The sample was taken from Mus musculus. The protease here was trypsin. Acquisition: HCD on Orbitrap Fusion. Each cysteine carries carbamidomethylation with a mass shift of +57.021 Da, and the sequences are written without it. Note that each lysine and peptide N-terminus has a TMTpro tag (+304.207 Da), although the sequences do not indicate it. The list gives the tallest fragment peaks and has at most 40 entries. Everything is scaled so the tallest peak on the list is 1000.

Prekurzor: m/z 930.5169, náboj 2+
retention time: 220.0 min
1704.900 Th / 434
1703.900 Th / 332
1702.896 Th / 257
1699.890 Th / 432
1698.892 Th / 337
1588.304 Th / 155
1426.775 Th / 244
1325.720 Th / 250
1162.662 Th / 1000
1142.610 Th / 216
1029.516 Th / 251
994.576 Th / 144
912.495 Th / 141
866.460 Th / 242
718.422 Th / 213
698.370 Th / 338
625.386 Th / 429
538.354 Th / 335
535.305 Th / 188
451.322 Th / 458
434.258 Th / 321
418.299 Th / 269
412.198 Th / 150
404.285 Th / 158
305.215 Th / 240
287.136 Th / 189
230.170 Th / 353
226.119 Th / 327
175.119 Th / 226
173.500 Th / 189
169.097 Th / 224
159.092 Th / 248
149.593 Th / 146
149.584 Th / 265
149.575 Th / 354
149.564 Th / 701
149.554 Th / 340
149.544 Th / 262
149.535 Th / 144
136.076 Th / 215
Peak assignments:
175.12	y1+
718.42	y6+
994.58	y8+
1162.66	y10+
1325.72	y11+
1426.78	y12+
434.26	b1+
535.31	b2+
698.37	b3+
866.46	b5+
1029.52	b6+
1142.61	b7+
136.08	imm Y
305.22	intact tag
Candidates:
  ETYPAYLPLYVAR (prob. 0.99)
Mods: only the fixed ones; Chemical formula: C83[13C]7H135N17[15N]2O23; Calculated mass: 1859.0154 Da; Precursor mass error: +2.1 ppm; Backbone bonds with an ion: 7 of 12; Protein: Tripeptidyl-peptidase 2 (Tpp2, Q64514); Location: 1060-1072; Organism: Mus musculus; Residues whose order the peaks leave open: P4-A5, P8-A12